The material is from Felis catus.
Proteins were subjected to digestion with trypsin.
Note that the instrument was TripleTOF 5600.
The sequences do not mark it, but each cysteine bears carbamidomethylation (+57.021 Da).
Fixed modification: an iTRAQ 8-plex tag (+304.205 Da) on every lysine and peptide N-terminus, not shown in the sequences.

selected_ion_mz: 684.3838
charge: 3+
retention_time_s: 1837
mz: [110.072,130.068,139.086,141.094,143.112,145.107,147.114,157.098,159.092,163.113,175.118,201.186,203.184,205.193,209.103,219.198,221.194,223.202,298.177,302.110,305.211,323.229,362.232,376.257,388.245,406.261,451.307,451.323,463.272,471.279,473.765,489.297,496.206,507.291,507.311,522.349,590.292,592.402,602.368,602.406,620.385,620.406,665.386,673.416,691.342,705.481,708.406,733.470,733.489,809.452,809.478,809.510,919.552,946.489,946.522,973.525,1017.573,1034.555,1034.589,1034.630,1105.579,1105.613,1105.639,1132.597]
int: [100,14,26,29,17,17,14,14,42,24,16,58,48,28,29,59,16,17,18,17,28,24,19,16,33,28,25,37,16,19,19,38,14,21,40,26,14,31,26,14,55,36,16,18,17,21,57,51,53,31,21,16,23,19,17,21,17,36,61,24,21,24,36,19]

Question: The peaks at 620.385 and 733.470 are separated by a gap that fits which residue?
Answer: The gap equals 113.085 and corresponds to leucine or isoleucine (L/I), which has a residue mass of 113.084.

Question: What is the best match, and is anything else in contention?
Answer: TTIIWDAHTGEAK [confident]

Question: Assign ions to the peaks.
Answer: 110.072: Imm-H, 1034.589: b6, 708.406: y4, 620.385: b3, 733.470: b4, 159.092: Imm-W, 507.311: b2, 489.297: b2-H2O, 451.323: y1, 592.402: a3, 406.261: b1, 305.211: intact tag, 522.349: y2, 1105.613: b7, 919.552: b5, 809.478: y5, 705.481: a4, 473.765: y6++, 1132.597: y8, 1017.573: y7, 946.522: y6

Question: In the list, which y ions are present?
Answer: y1, y2, y4, y5, y6, y7 and y8.

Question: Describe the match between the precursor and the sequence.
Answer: The deviation from the calculated m/z of 684.3842 is -0.6 ppm.

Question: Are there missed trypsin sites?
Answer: It has none.

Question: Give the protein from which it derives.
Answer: Transducin beta like 1 X-linked (TBL1X, A0ABI7W0C2), residues 302 to 314; the same sequence is also encoded elsewhere (other genes: 1).